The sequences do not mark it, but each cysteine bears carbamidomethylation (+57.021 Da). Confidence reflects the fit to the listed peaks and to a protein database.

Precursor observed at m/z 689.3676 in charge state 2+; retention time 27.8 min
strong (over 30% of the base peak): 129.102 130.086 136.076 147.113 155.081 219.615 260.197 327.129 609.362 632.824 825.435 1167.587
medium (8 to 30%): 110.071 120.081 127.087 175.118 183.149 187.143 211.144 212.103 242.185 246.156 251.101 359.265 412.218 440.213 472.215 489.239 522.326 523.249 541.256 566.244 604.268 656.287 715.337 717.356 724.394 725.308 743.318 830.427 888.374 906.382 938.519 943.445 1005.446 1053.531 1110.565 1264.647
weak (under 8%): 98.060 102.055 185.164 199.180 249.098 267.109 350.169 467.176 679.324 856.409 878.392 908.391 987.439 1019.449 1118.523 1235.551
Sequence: IPGGDITDSYVLK (0.99)
Modified residues: none
Formula: C62H100N14O21
Theoretical neutral mass: 1376.7187 Da
Error: +1.4 ppm
Intensity explained: 69%
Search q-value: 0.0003
Source protein: T-complex protein 1 subunit gamma (PF3D7_1229500, Q8I5C4)
Position in protein: 206-218
Neutral mass: 1376.721 Da
Residues whose order the peaks leave open: G4-D5
Peak labels:
- 632.824: y12^2+
- 1167.587: y11
- 327.129: PGGD internal
- 136.076: Imm-Y
- 147.113: y1
- 260.197: y2
- 825.435: y7
- 129.102: y1-H2O
- 155.081: PG internal
- 130.086: y1-NH3
- 609.362: y5
- 183.149: a2
- 440.213: b5
- 1110.565: y10
- 938.519: y8
- 212.103: PGG internal
- 412.218: a5
- 127.087: PG-CO internal
- 1264.647: y12
- 359.265: y3
- 724.394: y6
- 211.144: b2
- 242.185: y2-H2O
- 251.101: SY internal
- 522.326: y4
- 467.176: TDSY internal
- 350.169: SYV internal
- 856.409: b9

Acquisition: The sample was obtained from Plasmodium falciparum 3D7. Sample conditions: material: parasite lysate (asexual erythrocytic stages); genotype: GFP-expressing control; treatment: GFP-Trap immunoprecipitation; time: asynchronous culture; medium: RPMI 1640-albumax with human erythrocytes; extract: GFP-Trap eluate, in-gel tryptic digest. Proteolysis was carried out with trypsin. Mass spectrometer: Q Exactive HF. Fragmentation method: HCD.